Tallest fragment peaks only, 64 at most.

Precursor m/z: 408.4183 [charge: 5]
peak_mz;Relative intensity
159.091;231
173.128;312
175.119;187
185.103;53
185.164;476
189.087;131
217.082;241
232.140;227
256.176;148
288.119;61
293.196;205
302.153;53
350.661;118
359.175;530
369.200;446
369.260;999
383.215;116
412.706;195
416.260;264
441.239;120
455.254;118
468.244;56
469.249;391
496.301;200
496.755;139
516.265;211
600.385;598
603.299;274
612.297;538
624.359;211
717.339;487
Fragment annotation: {"y1": 175.119, "y2": 232.140, "y3": 369.200, "y3²⁺": 185.103, "y4": 516.265, "y5": 603.299, "y6": 717.339, "y6²⁺": 359.175, "b3": 302.153, "b7²⁺": 412.706, "b8²⁺": 469.249, "y6-NH3²⁺": 350.661}
Ranking:
- FGPQKHEIIATVNSFHGR: 99%
Mods: none; Molecular formula: C92H140N28O25; Monoisotopic mass: 2037.0544 Da; Precursor mass error: +0.3 ppm; Explained intensity: 38%; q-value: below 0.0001; Protein: Acetylornithine aminotransferase (argD, P59319); Position in protein: 127-144; Measured neutral mass: 2037.055 Da; Residues whose order the peaks leave open: F1-P3, Q4-E7, I9-V12

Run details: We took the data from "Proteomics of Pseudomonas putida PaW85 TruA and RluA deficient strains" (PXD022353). organism=Pseudomonas putida KT2440. Sample details: strain: PaW85 (KT2440 isogenic); material: whole cells; genotype: truA deletion; medium: M9 glucose + casamino acids; time: mid-log phase. The protein sample was treated with trypsin for digestion. These spectra were measured on LTQ Orbitrap XL.